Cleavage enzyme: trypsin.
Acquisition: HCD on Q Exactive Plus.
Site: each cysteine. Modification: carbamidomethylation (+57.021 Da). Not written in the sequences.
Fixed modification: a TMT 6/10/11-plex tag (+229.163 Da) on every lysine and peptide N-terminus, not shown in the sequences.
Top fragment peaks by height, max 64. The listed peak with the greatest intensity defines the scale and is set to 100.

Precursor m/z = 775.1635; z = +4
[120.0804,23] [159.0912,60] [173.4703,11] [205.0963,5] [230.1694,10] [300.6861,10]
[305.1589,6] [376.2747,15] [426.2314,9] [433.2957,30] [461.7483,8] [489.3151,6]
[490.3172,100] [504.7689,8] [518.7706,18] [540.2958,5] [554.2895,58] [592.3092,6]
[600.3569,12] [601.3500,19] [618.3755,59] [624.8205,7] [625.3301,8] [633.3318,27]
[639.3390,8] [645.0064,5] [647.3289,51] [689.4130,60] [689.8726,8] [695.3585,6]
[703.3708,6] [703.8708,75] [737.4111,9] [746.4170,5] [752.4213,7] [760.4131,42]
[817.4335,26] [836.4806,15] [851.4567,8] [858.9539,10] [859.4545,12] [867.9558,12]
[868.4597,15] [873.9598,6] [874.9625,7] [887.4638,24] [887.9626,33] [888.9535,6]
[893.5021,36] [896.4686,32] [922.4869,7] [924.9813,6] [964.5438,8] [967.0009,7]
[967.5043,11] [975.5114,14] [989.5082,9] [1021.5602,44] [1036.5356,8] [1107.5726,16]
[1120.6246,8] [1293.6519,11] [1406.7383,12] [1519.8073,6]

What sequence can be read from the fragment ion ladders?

Neutral precursor mass: 3096.625 Da, from m/z 775.1635 at charge 4+.

y series from the C-terminal end, starting value H2O + H+ (19.018):
y1 376.2747: +357.2569 = K(+229.16)
y2 433.2957: +57.0210 = G
y3 490.3172: +57.0215 = G
y4 618.3755: +128.0583 = Q
y5 689.4130: +71.0375 = A
y6 836.4806: +147.0676 = F
y7 893.5021: +57.0215 = G
y8 964.5438: +71.0417 = A
y9 1021.5602: +57.0164 = G
y10 1120.6246: +99.0644 = V
Whole peptide (MH+) minus the last y ion: 1977.01 = an unread stretch

b series, reading in from the N-terminus, initial value a proton (1.007):
b ion 600.3569: +599.3496 = an unread stretch
b ion 737.4111: +137.0542 = H
b ion 851.4567: +114.0456 = N
b ion 922.4869: +71.0302 = A
b ion 1036.5356: +114.0487 = N
b ion 1107.5726: +71.0370 = A
b ion 1293.6519: +186.0793 = W
b ion 1406.7383: +113.0864 = L/I
b ion 1519.8073: +113.0690 = L/I

Between the cleavages of b 1519.8073 and y 1120.6246, by the precursor mass: 458.21 = an unread stretch

Reading, N- to C-terminus: <599.3496>HNANAWLL<458.21>VGAGFAQGGK (unresolved stretches are given as masses). Any L could be I.

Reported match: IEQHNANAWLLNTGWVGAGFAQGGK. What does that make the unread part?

Gap 599.3496 -> [TMT6plex]-IEQ (599.348)
Gap 458.21 -> NTGW (458.191)
Its calculated mass is 3096.630 Da, and the precursor gives 3096.625.

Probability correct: 99%
Annotated peaks: 376.2747 y1 +K, 433.2957 y2 +G, 490.3172 y3 +G, 618.3755 y4 +Q, 689.4130 y5 +A, 836.4806 y6 +F, 893.5021 y7 +G, 964.5438 y8 +A, 1021.5602 y9 +G, 1120.6246 y10 +V, 625.3301 y22 4+, 600.3569 b3 +IEQ, 737.4111 b4 +H, 851.4567 b5 +N, 426.2314 b5 2+, 922.4869 b6 +A, 461.7483 b6 2+, 1036.5356 b7 +N, 518.7706 b7 2+, 1107.5726 b8 +A, 554.2895 b8 2+, 1293.6519 b9 +W, 647.3289 b9 2+, 1406.7383 b10 +L, 703.8708 b10 2+, 1519.8073 b11 +L, 760.4131 b11 2+, 817.4335 b12 2+ +N, 867.9558 b13 2+ +T, 896.4686 b14 2+ +G, 989.5082 b15 2+ +W, 601.3500 y4-NH3, 695.3585 b10-NH3 2+, 858.9539 b13-H2O 2+, 887.4638 b14-H2O 2+, 887.9626 b14-NH3 2+, 205.0963 internal GF, 120.0804 F immonium, 159.0912 W immonium, 230.1694 cleaved tag, 859.4545 b13-H2O 2+ isotope, 868.4597 b13 2+ isotope